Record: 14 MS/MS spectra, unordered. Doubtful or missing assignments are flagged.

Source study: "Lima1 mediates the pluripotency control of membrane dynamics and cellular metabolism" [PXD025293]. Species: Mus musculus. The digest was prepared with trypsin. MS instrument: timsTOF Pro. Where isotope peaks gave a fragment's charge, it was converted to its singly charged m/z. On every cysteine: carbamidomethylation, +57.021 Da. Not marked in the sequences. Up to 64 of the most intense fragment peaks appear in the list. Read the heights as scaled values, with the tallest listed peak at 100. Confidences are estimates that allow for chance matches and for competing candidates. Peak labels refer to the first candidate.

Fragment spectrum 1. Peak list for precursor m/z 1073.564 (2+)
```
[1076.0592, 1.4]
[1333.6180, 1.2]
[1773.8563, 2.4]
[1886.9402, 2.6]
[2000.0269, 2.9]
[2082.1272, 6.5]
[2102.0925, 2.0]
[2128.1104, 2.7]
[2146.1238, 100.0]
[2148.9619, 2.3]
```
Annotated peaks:
- b13, 1333.62
- b17, 1773.86
- b18 +L, 1886.94
- b19 +L, 2000.03
- parent, 2146.12
Plausible peptides: {"TPLHM[+15.9949]AASEGHANIVEVLLK": 0.60}
Precursor neutral mass: 2145.113 Da

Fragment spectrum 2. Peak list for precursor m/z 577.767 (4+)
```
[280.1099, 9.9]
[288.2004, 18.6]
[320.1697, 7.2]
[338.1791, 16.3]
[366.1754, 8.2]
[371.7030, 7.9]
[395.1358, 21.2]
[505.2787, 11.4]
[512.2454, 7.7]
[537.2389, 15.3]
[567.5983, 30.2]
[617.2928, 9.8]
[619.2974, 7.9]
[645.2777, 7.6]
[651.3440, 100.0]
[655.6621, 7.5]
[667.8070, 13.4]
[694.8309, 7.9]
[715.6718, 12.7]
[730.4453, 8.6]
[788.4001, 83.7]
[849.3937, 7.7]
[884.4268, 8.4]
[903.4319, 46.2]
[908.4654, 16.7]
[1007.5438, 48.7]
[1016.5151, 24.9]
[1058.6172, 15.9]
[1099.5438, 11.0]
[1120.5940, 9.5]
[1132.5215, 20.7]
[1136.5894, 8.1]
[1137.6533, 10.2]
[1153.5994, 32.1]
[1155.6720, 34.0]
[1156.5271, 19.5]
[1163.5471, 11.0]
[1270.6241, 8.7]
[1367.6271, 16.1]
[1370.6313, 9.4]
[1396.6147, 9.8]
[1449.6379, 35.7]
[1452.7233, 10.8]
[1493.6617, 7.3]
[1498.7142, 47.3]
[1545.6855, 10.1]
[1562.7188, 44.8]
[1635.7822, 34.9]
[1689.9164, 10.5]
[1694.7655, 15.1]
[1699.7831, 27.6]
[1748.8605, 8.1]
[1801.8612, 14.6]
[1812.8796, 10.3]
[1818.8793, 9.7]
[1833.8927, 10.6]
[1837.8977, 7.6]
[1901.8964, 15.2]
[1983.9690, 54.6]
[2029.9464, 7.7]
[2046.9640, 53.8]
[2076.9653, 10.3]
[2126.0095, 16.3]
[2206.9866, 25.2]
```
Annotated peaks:
- y2 +LR, 288.20
- y5 +FSE, 651.34
- y6 +H, 788.40
- y7 +D, 903.43
- y8 +L, 1016.52
- y9 +M[+15.9949], 1163.55
- y11 2+ +GN, 667.81
- y12 +D, 1449.64
- y13 +L, 1562.72
- y14 +H, 1699.78
- y15 +L, 1812.88
- y17 +FS, 2046.96
- y18 +C, 2206.99
- y9-CH4SO, 1099.54
- y13-CH4SO, 1498.71
- y13-NH3, 1545.69
- y14-CH4SO, 1635.78
- y15-CH4SO, 1748.86
- y17-NH3, 2029.95
- int SLH-H2O, 320.17
- int SLH, 338.18
- int HLD, 366.18
- int CFS, 395.14
Plausible peptides: {"TCFSLHLDGNM[+15.9949]LDHFSELR": 0.99}
Calculated mass: 2307.0412 Da
Backbone bonds with an ion: 13 of 18
Protein: Clustered mitochondria protein homolog (Cluh, Q5SW19)
Precursor neutral mass: 2307.039 Da

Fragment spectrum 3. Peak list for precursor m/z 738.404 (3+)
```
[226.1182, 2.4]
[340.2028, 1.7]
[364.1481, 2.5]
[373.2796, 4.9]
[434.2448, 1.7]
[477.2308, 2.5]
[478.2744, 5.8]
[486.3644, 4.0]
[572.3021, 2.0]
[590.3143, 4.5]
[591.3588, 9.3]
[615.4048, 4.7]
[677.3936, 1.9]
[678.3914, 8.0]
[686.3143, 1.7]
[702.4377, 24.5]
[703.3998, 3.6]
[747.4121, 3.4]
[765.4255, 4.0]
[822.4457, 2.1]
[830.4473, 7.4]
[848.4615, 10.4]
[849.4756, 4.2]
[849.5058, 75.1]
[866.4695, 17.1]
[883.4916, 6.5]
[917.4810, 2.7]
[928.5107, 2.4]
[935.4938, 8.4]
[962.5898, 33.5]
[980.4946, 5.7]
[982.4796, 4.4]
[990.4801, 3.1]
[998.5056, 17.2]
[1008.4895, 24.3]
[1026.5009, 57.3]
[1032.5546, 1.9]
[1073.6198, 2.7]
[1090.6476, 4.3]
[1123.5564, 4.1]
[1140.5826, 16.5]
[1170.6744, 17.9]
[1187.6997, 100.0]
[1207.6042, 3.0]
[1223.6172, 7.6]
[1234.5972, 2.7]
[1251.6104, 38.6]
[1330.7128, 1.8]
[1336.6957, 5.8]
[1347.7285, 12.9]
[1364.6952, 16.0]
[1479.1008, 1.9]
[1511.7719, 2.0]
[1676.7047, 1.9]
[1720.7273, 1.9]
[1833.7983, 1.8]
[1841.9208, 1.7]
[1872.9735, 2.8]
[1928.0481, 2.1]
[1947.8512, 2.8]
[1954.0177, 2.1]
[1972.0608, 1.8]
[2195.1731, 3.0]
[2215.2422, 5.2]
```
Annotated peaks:
- y3 +LLK, 373.28
- y4 +L, 486.36
- y5 +E, 615.40
- y6 +S, 702.44
- y7 +F, 849.51
- y8 +I, 962.59
- y9 +Q, 1090.65
- y10 +P, 1187.70
- y11 +C, 1347.73
- y16, 1872.97
- y17 +V, 1972.06
- b4, 478.27
- b5 +L, 591.36
- b6 +S, 678.39
- b7 +S, 765.43
- b8 +T, 866.47
- b9 +C, 1026.50
- b10 +P, 1123.56
- b11 +Q, 1251.61
- b12 +I, 1364.70
- b13 +F, 1511.77
- b17, 1954.02
- y9-NH3, 1073.62
- y10-NH3, 1170.67
- y11-NH3, 1330.71
- b7-H2O, 747.41
- b8-H2O, 848.46
- b9-H2O, 1008.49
- a9, 998.51
- a11, 1223.62
- a12, 1336.70
- int PQ, 226.12
- int FSE, 364.15
- int IFSE, 477.23
Plausible peptides: {"LQVHLSSTCPQIFSELLLK": 0.99}
Calculated mass: 2212.1926 Da
Backbone bonds with an ion: 16 of 18
Protein: Dual E2 ubiquitin-conjugating enzyme/E3 ubiquitin-protein ligase BIRC6 (Birc6, O88738)
Precursor neutral mass: 2212.190 Da

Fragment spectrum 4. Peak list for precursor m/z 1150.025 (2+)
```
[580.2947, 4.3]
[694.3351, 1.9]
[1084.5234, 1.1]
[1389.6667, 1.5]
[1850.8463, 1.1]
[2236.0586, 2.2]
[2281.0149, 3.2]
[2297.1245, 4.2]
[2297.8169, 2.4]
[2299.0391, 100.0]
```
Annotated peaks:
- y5, 580.29
- y6 +N, 694.34
- y9 +NYI, 1084.52
- y15, 1850.85
- parent, 2299.04
Plausible peptides: {"VFSDVM[+15.9949]EDLYNYINPHNGR": 0.60}
Precursor neutral mass: 2298.035 Da

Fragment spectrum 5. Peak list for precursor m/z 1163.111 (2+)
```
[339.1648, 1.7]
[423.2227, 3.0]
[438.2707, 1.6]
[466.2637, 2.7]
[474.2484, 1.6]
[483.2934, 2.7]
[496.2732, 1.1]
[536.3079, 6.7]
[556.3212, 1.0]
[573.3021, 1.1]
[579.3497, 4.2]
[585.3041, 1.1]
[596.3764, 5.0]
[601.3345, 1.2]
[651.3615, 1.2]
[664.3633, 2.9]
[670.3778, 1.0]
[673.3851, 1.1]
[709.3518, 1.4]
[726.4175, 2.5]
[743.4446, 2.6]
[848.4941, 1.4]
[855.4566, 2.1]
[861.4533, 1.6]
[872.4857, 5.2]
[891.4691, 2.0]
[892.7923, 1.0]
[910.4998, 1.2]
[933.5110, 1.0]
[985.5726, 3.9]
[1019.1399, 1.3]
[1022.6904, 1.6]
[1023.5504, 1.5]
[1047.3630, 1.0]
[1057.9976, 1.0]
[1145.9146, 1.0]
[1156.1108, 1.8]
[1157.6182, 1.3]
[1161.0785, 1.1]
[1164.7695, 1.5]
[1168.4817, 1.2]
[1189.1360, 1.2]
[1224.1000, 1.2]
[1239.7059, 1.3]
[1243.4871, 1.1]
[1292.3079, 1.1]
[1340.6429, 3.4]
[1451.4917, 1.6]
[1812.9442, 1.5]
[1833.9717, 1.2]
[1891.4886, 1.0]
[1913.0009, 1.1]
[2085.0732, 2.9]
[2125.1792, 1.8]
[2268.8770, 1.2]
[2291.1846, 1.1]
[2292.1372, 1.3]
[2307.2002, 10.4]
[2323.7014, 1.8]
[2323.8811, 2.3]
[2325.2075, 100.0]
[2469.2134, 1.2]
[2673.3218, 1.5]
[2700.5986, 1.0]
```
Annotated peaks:
- y3 +FEK, 423.22
- y4 +I, 536.31
- y5 +Q, 664.36
- y7 +AL, 848.49
- y12, 1340.64
- b5, 483.29
- b6 +L, 596.38
- b7 +F, 743.44
- b8 +E, 872.49
- b9 +L, 985.57
- b5-NH3, 466.26
- b6-NH3, 579.35
- b7-NH3, 726.42
- b8-NH3, 855.46
- parent, 2325.21
Plausible peptides: {"QLAGLLFELGCTSSALQIFEK": 0.90}
Calculated mass: 2324.2086 Da
Backbone bonds with an ion: 9 of 20
Protein: Tetratricopeptide repeat protein 27 (Ttc27, Q8CD92)
Precursor neutral mass: 2324.207 Da

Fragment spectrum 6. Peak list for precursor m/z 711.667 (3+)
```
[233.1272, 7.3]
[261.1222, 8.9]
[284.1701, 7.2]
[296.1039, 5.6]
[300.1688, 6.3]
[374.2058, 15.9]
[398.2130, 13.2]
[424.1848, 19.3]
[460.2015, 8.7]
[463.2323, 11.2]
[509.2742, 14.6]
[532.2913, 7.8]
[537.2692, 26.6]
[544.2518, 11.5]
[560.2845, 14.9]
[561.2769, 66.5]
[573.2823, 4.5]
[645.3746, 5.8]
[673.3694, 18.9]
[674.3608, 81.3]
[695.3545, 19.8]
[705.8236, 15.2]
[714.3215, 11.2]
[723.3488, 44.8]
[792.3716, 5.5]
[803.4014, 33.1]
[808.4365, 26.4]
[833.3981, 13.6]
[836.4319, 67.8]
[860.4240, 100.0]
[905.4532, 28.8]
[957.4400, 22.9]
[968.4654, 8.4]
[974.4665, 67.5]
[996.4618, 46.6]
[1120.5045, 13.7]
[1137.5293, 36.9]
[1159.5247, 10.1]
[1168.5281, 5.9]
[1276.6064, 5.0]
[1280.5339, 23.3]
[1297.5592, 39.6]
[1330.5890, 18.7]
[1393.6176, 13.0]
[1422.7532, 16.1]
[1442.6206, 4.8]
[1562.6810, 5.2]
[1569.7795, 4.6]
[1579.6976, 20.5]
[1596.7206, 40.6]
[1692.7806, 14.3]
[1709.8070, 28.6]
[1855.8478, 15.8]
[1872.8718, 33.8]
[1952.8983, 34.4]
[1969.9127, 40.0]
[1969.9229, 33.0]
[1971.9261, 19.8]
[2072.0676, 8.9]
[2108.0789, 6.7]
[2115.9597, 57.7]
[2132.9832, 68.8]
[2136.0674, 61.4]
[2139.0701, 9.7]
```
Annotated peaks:
- y2 +HK, 284.17
- y3 +N, 398.21
- y4 +Y, 561.28
- y5 +I, 674.36
- y6 +E, 803.40
- y7 +G, 860.42
- y8 +N, 974.47
- y9 +Y, 1137.53
- y10 +C, 1297.56
- y11 2+ +L, 705.82
- y12 +W, 1596.72
- y13 +L, 1709.81
- y14 +Y, 1872.87
- y15 +P, 1969.92
- b2 +YP, 261.12
- b3 +Y, 424.18
- b4 +L, 537.27
- b5 +W, 723.35
- b6 +L, 836.43
- b7 +C, 996.46
- b8 +Y, 1159.52
- b10 +NG, 1330.59
- y4-NH3, 544.25
- y8-NH3, 957.44
- y9-NH3, 1120.50
- y10-NH3, 1280.53
- y11-NH3, 1393.62
- y12-NH3, 1579.70
- y13-NH3, 1692.78
- y14-NH3, 1855.85
- y15-NH3, 1952.90
- a2, 233.13
- a4, 509.27
- a5, 695.35
- a6, 808.44
- a7, 968.47
- parent, 2132.98
- int LW, 300.17
- int PYL, 374.21
- int WLC, 460.20
- int YLW, 463.23
- int PYLW, 560.28
- int LWLC, 573.28
- int PYLWL, 673.37
- int PYLWLC, 833.40
Plausible peptides: {"YPYLWLCYNGEIYNHK": 0.99}
Calculated mass: 2131.9826 Da
Backbone bonds with an ion: 14 of 15
Protein: Asparagine synthetase [glutamine-hydrolyzing] (Asns, Q61024)
Precursor neutral mass: 2131.979 Da

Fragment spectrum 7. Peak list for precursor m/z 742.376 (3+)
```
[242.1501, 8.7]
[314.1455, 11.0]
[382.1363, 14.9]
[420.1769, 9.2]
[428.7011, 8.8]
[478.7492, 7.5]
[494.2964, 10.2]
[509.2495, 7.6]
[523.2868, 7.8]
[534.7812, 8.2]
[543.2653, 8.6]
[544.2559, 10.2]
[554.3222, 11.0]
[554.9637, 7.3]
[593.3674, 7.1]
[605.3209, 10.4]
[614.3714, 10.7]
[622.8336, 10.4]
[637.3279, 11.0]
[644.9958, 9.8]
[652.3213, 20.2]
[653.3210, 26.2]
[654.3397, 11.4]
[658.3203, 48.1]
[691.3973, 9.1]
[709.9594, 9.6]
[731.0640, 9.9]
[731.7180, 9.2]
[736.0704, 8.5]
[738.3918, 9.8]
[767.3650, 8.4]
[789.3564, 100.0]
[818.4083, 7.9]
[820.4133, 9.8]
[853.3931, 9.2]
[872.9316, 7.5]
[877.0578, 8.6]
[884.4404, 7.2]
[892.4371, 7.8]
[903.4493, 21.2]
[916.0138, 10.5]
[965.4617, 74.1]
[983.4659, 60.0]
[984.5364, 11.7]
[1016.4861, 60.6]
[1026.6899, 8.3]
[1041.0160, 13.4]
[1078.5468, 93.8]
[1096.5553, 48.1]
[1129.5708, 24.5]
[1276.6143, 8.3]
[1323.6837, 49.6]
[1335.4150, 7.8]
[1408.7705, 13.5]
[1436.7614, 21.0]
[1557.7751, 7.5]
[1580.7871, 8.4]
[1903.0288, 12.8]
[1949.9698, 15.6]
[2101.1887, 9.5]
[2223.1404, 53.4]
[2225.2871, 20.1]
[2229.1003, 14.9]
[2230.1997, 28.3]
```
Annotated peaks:
- y5, 658.32
- y6 +M, 789.36
- y8 +NI, 1016.49
- y9 +I, 1129.57
- b5, 652.32
- b8 +PFS, 983.47
- b9 +I, 1096.56
- b10 2+ +I, 605.32
- b11 +N, 1323.68
- b12 +I, 1436.76
- y7-H2O, 884.44
- b3-H2O, 420.18
- b8-H2O, 965.46
- b9-H2O, 1078.55
- a12, 1408.77
Plausible peptides: {"HYHLTPFSIINIMYSFNK": 0.90}
Calculated mass: 2224.1139 Da
Backbone bonds with an ion: 7 of 17
Protein: Mitochondrial outer membrane protein SLC25A46 (Slc25a46, Q9CQS4)
Precursor neutral mass: 2224.106 Da

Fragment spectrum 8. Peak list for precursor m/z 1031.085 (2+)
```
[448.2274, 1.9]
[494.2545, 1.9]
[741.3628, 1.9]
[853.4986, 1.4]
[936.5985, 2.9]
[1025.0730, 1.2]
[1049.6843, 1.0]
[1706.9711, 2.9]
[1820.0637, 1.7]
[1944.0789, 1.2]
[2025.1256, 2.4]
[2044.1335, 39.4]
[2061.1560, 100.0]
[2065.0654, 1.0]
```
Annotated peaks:
- y8, 936.60
- y9 +L, 1049.68
- y15 2+, 853.50
- b6, 741.36
- parent, 2061.16
Plausible peptides: {"QNLHFTEAALHLLLTLAR": 0.60}
Precursor neutral mass: 2060.155 Da

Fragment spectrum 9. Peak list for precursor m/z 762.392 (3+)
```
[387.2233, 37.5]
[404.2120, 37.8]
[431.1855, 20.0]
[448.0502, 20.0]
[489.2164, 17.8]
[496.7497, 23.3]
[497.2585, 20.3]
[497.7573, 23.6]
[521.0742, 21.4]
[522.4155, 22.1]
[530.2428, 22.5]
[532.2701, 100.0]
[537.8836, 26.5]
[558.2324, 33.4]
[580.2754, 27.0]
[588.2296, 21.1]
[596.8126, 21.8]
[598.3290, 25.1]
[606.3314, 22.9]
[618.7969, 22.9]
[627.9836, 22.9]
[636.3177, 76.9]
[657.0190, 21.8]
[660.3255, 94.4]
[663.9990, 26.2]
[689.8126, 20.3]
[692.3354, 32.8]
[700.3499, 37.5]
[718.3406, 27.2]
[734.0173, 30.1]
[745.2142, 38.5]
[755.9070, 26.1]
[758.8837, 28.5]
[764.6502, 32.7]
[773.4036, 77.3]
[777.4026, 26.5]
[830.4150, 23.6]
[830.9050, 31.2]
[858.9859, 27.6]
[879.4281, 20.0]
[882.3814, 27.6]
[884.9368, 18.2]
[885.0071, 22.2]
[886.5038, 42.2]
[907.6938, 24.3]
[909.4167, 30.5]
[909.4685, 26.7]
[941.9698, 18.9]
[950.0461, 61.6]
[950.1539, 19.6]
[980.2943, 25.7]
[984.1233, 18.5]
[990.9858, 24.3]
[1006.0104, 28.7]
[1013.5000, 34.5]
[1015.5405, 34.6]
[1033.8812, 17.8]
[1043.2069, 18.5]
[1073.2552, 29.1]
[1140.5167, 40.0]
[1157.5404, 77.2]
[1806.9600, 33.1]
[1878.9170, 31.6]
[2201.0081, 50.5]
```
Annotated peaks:
- y3 +QEK, 404.21
- y4 +Q, 532.27
- y5 +Q, 660.33
- y6 +L, 773.40
- y7 +I, 886.50
- y8 +E, 1015.54
- b10, 1157.54
- b12 2+ +LE, 700.35
- b7-H2O, 777.40
- b9-H2O 2+, 496.75
- b10-NH3, 1140.52
Plausible peptides: {"LHAVCTLSQM[+15.9949]LEILQQQEK": 0.90}
Calculated mass: 2284.1555 Da
Backbone bonds with an ion: 7 of 18
Protein: Uridine 5'-monophosphate synthase (Umps, P13439)
Precursor neutral mass: 2284.154 Da

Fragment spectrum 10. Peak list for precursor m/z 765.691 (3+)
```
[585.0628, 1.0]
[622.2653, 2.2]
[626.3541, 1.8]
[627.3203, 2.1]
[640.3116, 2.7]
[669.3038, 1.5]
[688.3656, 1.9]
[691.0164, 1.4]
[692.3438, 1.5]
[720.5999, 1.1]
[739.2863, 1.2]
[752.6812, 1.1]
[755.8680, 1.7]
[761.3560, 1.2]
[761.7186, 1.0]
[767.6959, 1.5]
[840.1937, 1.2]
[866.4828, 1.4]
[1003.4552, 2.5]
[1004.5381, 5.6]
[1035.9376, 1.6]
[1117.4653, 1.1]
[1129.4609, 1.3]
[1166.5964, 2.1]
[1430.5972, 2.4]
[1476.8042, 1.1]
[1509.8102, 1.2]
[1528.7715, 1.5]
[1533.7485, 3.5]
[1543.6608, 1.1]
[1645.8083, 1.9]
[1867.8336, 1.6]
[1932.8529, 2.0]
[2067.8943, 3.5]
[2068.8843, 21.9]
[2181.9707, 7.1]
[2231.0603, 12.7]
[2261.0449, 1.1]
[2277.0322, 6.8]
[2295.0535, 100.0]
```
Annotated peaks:
- y6, 622.27
- y10, 1129.46
- y17, 2068.88
- y18 +L, 2181.97
- b5, 640.31
- b7 +LL, 866.48
- b9 +HY, 1166.60
- b10 2+ +S, 627.32
- b12 2+ +QE, 755.87
- y16-CH4SO, 1867.83
- parent, 2295.05
Plausible peptides: {"LLHEM[+15.9949]LLHYSQEYSSDADK": 0.90}
Calculated mass: 2294.0525 Da
Backbone bonds with an ion: 8 of 18
Protein: ADP-ribosylation factor-binding protein GGA3 (Gga3, Q8BMI3)
Precursor neutral mass: 2294.051 Da

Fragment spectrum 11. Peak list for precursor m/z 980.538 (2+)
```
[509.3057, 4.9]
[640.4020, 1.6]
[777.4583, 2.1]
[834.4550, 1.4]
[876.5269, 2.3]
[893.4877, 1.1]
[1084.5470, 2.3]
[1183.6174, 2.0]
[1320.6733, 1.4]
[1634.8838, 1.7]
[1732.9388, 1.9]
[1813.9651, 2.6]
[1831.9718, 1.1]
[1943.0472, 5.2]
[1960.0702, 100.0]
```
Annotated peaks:
- y7, 834.46
- y9 +YS, 1084.55
- y10 +V, 1183.62
- y11 +H, 1320.67
- y15, 1732.94
- b6, 640.40
- b7 +H, 777.46
- b8 +V, 876.53
- b16, 1813.97
- b5-H2O, 509.31
- parent, 1960.07
Plausible peptides: {"NIVSILHVYSSLNHVHK": 0.90}
Calculated mass: 1959.0690 Da
Backbone bonds with an ion: 6 of 16
Precursor neutral mass: 1959.061 Da

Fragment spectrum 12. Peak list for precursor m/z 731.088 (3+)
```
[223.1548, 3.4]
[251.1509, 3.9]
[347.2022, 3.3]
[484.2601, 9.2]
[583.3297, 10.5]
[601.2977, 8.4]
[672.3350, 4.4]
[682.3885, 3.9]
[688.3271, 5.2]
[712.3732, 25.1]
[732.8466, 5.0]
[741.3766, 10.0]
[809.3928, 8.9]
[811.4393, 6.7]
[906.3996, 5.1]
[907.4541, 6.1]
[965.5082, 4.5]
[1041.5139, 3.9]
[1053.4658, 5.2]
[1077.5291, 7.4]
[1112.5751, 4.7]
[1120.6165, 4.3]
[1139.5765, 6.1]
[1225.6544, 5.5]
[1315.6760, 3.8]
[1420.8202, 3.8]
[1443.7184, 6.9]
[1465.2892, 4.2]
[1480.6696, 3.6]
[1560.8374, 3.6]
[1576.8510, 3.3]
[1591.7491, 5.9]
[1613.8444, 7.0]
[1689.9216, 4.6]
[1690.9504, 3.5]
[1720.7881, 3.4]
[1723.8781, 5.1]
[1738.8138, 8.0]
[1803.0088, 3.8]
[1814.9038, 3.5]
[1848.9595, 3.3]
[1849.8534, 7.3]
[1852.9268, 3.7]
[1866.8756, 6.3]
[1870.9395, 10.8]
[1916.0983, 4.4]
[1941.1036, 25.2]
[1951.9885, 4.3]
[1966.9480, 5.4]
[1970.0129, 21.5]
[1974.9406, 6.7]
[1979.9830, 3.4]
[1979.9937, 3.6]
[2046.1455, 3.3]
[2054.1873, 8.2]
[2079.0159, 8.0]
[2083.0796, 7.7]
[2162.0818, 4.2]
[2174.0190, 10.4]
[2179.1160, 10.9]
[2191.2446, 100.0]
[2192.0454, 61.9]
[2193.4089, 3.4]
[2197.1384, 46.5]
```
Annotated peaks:
- y17, 1941.10
- y18 +L, 2054.19
- b2 +HL, 251.15
- b15, 1689.92
- b16 +L, 1803.01
- a2, 223.15
- parent, 2191.24
Plausible peptides: {"HLESEKLAQILAARELEIK": 0.60}
Precursor neutral mass: 2190.242 Da

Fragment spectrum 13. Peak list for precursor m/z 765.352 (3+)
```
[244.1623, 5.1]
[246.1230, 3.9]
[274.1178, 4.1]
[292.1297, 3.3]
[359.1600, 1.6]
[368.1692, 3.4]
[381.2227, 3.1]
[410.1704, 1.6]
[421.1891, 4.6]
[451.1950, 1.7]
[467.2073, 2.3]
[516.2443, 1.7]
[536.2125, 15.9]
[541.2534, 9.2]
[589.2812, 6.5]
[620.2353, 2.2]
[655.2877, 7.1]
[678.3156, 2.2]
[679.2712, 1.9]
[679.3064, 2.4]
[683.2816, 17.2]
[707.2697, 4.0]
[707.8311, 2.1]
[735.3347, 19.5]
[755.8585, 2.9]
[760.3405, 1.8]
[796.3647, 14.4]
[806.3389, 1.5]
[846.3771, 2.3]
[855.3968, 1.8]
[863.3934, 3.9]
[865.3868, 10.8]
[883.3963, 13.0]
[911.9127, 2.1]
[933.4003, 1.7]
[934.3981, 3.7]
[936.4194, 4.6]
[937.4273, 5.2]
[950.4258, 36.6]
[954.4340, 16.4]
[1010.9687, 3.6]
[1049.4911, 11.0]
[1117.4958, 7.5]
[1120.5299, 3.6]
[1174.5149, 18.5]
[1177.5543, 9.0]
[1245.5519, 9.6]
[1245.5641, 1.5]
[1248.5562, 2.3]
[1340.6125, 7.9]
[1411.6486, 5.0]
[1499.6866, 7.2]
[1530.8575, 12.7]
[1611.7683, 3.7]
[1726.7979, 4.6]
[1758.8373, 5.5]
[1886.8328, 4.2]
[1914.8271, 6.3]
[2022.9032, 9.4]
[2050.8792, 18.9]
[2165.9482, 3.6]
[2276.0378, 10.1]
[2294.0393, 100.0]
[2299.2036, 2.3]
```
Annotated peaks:
- y2 +PK, 244.16
- y3 +H, 381.22
- y4 +C, 541.25
- y5 +H, 678.32
- y6 +G, 735.33
- y6 2+, 368.17
- y7 +Q, 863.39
- y8 +S, 950.43
- y9 +V, 1049.49
- y10 +A, 1120.53
- y11 +G, 1177.55
- y11 2+, 589.28
- y12 +Y, 1340.61
- y13 +A, 1411.65
- y15 +LS, 1611.77
- y16 +F, 1758.84
- b4, 536.21
- b5 +F, 683.28
- b6 +L, 796.36
- b7 +S, 883.40
- b8 +A, 954.43
- b9 +Y, 1117.50
- b10 +G, 1174.51
- b11 +A, 1245.55
- b18, 2050.88
- y8-NH3, 933.40
- y8-NH3 2+, 467.21
- y9-H2O 2+, 516.24
- b7-H2O, 865.39
- b8-H2O, 936.42
- a5, 655.29
- a7, 855.40
- parent, 2294.04
- int AYG, 292.13
- b8-H2O isotope, 937.43
Plausible peptides: {"[-17.0265]-QYFNFLSAYGAVSQGHCHPK": 0.99}
Calculated mass: 2293.0375 Da
Backbone bonds with an ion: 15 of 19
Protein: Ornithine aminotransferase (Oat, Q3UKT3)
Precursor neutral mass: 2293.034 Da

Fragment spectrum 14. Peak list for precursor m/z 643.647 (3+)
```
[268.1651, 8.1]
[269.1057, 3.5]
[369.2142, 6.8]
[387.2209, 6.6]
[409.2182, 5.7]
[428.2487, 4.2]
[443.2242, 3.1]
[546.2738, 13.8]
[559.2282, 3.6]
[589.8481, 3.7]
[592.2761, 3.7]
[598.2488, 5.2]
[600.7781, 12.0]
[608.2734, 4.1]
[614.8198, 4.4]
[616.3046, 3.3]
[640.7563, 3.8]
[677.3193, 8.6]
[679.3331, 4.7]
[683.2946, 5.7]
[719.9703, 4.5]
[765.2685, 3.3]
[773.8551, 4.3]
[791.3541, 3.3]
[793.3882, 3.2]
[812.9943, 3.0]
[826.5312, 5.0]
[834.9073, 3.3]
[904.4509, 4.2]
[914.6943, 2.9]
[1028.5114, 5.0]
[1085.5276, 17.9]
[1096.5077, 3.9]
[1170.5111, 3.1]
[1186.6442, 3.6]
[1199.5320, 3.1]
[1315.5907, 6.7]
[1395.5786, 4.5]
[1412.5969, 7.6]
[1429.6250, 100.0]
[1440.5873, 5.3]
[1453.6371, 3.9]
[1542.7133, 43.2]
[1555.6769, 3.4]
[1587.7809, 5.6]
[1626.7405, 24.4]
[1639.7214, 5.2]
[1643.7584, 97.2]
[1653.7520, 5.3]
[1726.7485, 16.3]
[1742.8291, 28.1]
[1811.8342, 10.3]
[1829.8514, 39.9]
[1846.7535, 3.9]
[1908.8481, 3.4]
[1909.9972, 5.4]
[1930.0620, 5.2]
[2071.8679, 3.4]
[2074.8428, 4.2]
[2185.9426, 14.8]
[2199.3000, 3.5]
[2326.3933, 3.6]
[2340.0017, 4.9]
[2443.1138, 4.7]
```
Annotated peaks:
- y3 +FSR, 409.22
- y4 +H, 546.27
- y5 +M, 677.32
- y8 +TLH, 1028.51
- y9 +G, 1085.53
- y10 2+ +D, 600.78
- y11 +D, 1315.59
- y12 +N, 1429.63
- y13 +I, 1542.71
- y14 +T, 1643.76
- y15 +V, 1742.83
- y16 +S, 1829.85
- b4, 387.22
- y10-NH3 2+, 592.28
- y12-NH3, 1412.60
- y14-NH3, 1626.74
- y16-H2O, 1811.83
- b3-H2O, 268.17
- b4-H2O, 369.21
- int HM, 269.11
- int VTIN, 428.25
Plausible peptides: {"VSVTINDDGTLHMHFSR": 0.99}
Calculated mass: 1927.9210 Da
Backbone bonds with an ion: 12 of 16
Protein: RNA-binding protein NOB1 (Nob1, Q8BW10)
Precursor neutral mass: 1927.919 Da